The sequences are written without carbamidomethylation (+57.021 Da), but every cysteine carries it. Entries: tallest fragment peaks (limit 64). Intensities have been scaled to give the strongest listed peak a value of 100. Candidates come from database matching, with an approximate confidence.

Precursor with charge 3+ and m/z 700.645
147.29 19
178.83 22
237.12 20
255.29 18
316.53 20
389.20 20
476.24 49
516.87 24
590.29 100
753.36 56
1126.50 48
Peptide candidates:
1. VSYTM[Oxidation]NSGTTSTTYNSGNAK | about even, 60%
Precursor neutral mass: 2098.913 Da
Peak annotations: y5+ (476.24), y6+ (590.29), y7+ (753.36), y11-NH3+ (1126.50)

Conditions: Species: Flavobacterium johnsoniae. Protease used: trypsin. Spectra from Q Exactive Plus. The software merged each recognised isotope cluster into one peak at charge 1.